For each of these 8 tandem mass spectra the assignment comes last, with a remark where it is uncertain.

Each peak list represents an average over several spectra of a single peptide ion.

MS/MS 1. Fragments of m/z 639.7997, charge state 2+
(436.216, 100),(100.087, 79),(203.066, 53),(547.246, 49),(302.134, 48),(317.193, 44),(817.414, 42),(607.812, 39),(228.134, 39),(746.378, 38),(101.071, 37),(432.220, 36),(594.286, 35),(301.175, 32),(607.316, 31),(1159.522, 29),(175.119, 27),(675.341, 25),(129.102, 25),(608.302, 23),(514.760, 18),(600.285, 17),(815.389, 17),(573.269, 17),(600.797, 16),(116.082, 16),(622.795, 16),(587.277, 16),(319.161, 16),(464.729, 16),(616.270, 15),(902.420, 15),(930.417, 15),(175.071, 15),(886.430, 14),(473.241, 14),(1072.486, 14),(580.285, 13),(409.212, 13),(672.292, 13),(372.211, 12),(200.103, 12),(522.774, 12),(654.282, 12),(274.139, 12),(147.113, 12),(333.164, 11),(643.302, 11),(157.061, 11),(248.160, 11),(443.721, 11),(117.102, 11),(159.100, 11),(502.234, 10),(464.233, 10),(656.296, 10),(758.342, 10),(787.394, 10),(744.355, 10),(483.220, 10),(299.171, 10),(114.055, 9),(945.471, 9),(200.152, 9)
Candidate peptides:
  SDVQAAKDDAAR(+31.99) (90%)
Elemental formula: C49H83N17O23
Bond coverage: 5 of 11
Species: Escherichia coli
Residues whose order the peaks leave open: S1-D2, Q4-D8
Peak identities:
- b2+, 203.066
- b3+, 302.134
- b8+, 815.389
- b9+, 930.417
- b11+, 1072.486
- y11-H2O++, 587.277
- b5-H2O+, 483.220
- a2+, 175.071
- a3+, 274.139
- a8+, 787.394
- a9+, 902.420
- immonium Q, 101.071

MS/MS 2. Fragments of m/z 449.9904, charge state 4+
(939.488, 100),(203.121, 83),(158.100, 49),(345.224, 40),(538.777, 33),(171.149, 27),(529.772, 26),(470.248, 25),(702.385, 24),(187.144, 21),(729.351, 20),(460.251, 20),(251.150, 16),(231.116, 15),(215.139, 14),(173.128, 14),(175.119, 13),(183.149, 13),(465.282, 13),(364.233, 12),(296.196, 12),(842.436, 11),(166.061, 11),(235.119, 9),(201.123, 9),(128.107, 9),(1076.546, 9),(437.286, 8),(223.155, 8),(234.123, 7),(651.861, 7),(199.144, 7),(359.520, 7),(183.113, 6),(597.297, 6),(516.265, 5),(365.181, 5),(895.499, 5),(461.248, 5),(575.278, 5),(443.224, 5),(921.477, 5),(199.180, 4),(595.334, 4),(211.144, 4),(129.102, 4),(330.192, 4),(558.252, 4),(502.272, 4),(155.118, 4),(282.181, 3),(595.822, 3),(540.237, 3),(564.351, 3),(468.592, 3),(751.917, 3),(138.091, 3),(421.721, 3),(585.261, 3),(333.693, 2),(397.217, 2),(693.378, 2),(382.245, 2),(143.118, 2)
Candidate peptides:
  MVVTLIHPIAM(+15.99)DDGLR (85%)
Elemental formula: C78H133N21O23S2
Bond coverage: 5 of 15
Residues whose order the peaks leave open: M1-V2, V3-M11, G14-L15
Peak identities:
- y1+, 175.119
- y3+, 345.224
- y4+, 460.251
- y5+, 575.278
- b2+, 231.116
- y4-NH3+, 443.224
- y5-NH3+, 558.252
- y7-CH4SO+, 729.351
- y8-CH4SO+, 842.436
- y9-CH4SO+, 939.488
- y10-CH4SO+, 1076.546
- a2+, 203.121
- internal PIA, 282.181
- internal LIH, 364.233
- internal TLIH, 465.282
- y4+ M+1, 461.248

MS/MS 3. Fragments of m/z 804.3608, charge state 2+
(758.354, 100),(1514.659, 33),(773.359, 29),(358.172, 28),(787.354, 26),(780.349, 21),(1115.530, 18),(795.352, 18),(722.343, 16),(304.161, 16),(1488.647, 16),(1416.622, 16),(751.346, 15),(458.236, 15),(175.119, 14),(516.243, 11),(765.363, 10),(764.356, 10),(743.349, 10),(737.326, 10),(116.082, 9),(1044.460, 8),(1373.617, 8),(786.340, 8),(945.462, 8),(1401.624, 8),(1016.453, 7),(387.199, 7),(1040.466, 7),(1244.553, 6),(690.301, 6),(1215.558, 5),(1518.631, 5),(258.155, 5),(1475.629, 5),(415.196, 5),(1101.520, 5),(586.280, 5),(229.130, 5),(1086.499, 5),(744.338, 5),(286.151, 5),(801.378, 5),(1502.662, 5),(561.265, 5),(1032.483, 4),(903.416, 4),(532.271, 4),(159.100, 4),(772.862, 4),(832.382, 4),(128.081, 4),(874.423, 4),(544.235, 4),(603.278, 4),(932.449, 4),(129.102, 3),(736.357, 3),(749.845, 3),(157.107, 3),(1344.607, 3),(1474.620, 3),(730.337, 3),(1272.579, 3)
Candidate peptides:
  REEESAAAAEVE(+31.99)ER (99%)
Elemental formula: C62H102N20O30
Bond coverage: 6 of 13
Species: Escherichia coli
Residues whose order the peaks leave open: R1-E2, S5-E10, V11-E12
Peak identities:
- y1+, 175.119
- y2+, 304.161
- b2+, 286.151
- b3+, 415.196
- b4+, 544.235
- b10+, 1044.460
- y1-H2O+, 157.107
- a2+, 258.155
- a3+, 387.199
- a4+, 516.243
- a10+, 1016.453
- prec-H2O++, 795.352

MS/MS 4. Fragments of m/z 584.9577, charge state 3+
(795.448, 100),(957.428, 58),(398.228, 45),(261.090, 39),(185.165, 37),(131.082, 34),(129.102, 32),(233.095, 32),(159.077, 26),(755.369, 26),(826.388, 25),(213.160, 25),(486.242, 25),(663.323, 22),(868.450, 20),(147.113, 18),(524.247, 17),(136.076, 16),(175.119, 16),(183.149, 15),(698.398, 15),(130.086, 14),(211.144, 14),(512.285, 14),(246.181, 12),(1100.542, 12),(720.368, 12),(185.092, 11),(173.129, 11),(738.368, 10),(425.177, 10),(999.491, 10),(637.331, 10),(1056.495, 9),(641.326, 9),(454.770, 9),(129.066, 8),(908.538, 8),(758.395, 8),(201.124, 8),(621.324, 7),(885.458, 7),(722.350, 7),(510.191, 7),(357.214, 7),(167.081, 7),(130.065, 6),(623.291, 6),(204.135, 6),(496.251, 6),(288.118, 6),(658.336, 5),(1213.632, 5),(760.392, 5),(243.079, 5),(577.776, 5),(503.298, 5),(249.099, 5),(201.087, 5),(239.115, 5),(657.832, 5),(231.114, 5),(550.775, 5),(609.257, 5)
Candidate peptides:
  SAEHVL(+15.99)TMLNEHEVK (99%)
Elemental formula: C74H121N21O26S
Bond coverage: 12 of 14
Species: Escherichia coli
Residues whose order the peaks leave open: S1-A2, H12-E13
Peak identities:
- y1+, 147.113
- y2+, 246.181
- y4+, 512.285
- y5+, 641.326
- y6+, 755.369
- y7+, 868.450
- y8+, 999.491
- y9+, 1100.542
- y9++, 550.775
- b2+, 159.077
- b3+, 288.118
- b4+, 425.177
- b5+, 524.247
- y1-H2O+, 129.102
- y1-NH3+, 130.086
- y3-H2O+, 357.214
- a2+, 131.082
- a5+, 496.251
- internal NEHE, 510.191

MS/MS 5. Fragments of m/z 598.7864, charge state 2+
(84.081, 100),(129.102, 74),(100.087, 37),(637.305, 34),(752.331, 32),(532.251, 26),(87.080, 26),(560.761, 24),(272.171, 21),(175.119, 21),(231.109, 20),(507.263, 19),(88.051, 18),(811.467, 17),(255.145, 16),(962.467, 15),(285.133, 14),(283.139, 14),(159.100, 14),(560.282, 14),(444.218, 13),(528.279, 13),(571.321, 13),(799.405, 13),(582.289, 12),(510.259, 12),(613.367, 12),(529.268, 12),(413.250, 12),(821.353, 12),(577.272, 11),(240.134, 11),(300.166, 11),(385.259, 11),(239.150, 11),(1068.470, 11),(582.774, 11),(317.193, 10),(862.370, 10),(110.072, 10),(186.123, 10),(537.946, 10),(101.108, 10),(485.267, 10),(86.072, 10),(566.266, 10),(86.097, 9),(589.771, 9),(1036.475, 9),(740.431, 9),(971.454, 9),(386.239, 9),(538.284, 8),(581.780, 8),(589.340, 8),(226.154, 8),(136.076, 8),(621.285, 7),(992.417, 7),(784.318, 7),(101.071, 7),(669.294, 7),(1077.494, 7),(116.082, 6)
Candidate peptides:
  KGNLDANNY(+31.99)R (80%)
  KGNIDANNY(+31.99)R (15%)
Peak identities (first sequence):
- y1+, 175.119
- y5+, 669.294
- y6+, 784.318
- y9+, 1068.470
- b2+, 186.123
- b3+, 300.166
- b4+, 413.250
- b5+, 528.279
- b3-NH3+, 283.139
- b6-NH3+, 582.289
- a1+, 101.108
- a3+, 272.171
- a4+, 385.259
- immonium K-NH3, 84.081
- immonium L/I, 86.097
- immonium Y, 136.076

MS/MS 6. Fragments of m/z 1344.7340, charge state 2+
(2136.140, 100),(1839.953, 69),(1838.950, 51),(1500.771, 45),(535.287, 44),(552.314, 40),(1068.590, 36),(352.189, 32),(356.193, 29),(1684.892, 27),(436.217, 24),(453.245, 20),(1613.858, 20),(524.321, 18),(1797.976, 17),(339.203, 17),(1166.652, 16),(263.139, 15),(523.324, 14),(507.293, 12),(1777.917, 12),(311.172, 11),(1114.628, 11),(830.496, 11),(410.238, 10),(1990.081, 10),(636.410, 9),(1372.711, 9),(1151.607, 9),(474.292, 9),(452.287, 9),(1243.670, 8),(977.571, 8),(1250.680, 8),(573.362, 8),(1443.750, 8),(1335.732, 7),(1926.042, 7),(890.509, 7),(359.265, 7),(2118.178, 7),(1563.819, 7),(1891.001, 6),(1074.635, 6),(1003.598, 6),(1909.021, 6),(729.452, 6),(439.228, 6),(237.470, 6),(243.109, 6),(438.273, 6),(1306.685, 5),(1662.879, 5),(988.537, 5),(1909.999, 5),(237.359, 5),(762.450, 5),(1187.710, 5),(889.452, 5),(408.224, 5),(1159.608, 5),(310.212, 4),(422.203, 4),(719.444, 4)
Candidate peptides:
  LGANPVPLQ(+0.98)LAIGAEEHFTGVVDLVK (60%)
  LGAN(+0.98)PVPLQLAIGAEEHFTGVVDLVK (40%)
Species: Escherichia coli
Peak identities (first sequence):
- y3+, 359.265
- y4+, 474.292
- y5+, 573.362
- y7+, 729.452
- y8+, 830.496
- y9+, 977.571
- y10+, 1114.628
- y11+, 1243.670
- y12+, 1372.711
- y13+, 1443.750
- y14+, 1500.771
- y15+, 1613.858
- y16+, 1684.892
- y17+, 1797.976
- b4+, 356.193
- b5+, 453.245
- b6+, 552.314
- b8+, 762.450
- y18-H2O+, 1909.021
- y18-NH3+, 1909.999
- y24-H2O++, 1250.680
- b5-NH3+, 436.217
- b6-NH3+, 535.287
- a6+, 524.321
- prec-H2O++, 1335.732
- internal GAN, 243.109
- internal VPL, 310.212
- internal NPV, 311.172
- internal NPVP, 408.224

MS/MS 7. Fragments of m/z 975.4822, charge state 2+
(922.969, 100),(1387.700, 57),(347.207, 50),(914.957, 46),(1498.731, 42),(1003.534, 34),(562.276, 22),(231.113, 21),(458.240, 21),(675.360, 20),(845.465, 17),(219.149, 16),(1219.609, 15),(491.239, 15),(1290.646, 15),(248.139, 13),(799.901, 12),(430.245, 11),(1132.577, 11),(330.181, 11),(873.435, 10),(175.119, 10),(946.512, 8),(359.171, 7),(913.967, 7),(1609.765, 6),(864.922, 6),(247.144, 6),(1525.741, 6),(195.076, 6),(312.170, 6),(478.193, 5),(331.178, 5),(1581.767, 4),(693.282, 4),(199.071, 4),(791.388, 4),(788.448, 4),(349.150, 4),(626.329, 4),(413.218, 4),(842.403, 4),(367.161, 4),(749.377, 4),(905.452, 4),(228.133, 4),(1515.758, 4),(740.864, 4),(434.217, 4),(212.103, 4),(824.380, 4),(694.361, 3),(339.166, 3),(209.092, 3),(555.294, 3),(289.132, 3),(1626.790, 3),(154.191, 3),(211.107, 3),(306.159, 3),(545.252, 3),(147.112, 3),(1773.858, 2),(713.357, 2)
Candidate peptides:
  VFM(+57.02)QPASEGTGIIAGGAMR (98%)
Elemental formula: C83H136N24O26S2
Bond coverage: 16 of 18
Species: Escherichia coli
Residues whose order the peaks leave open: V1-F2, G16-A17
Peak identities:
- y1+, 175.119
- y2+, 306.159
- y4+, 434.217
- y5+, 491.239
- y6+, 562.276
- y7+, 675.360
- y8+, 788.448
- y9+, 845.465
- y10+, 946.512
- y11+, 1003.534
- y12+, 1132.577
- y13+, 1219.609
- y14+, 1290.646
- y15+, 1387.700
- y16+, 1515.758
- b2+, 247.144
- y2-NH3+, 289.132
- y16-H2O++, 749.377
- b4-H2O+, 545.252
- b15-H2O+, 1498.731
- b17-H2O+, 1626.790
- a2+, 219.149

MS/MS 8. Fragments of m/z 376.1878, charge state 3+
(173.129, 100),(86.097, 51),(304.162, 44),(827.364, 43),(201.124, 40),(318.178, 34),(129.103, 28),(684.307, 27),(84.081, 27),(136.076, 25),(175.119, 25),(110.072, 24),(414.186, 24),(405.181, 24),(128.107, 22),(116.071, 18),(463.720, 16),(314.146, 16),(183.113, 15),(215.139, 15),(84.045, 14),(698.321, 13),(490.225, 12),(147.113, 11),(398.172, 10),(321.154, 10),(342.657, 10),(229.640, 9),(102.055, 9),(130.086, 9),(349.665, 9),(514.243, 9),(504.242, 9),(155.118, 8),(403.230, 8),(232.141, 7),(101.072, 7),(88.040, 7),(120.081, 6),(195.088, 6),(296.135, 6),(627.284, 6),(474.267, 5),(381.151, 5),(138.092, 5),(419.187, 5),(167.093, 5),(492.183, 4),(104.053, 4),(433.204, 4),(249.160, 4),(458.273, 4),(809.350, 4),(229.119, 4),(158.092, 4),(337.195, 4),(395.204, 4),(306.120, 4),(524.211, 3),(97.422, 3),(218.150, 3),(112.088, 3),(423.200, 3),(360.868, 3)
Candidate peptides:
  VTVE(+14.02)GHADER (85%)
  VTVEGHAD(+14.02)ER (10%)
Elemental formula: C46H75N15O18
Bond coverage: 9 of 9
Species: Escherichia coli
Residues whose order the peaks leave open: none
Peak identities (first sequence):
- y1+, 175.119
- y2+, 304.162
- y3+, 419.187
- y4+, 490.225
- y5+, 627.284
- y5++, 314.146
- y6+, 684.307
- y6++, 342.657
- y7+, 827.364
- y7++, 414.186
- y8++, 463.720
- y9++, 514.243
- b2+, 201.124
- y1-NH3+, 158.092
- y7-H2O+, 809.350
- y7-H2O++, 405.181
- b2-H2O+, 183.113
- a2+, 173.129
- internal GH-CO, 167.093
- internal GH, 195.088
- internal GHAD, 381.151
- immonium E-H2O, 84.045
- immonium D, 88.040
- immonium E, 102.055
- immonium H, 110.072
- immonium R-NH3, 112.088

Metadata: In terms of species, the sample is from Escherichia coli. Acquired with HCD fragmentation.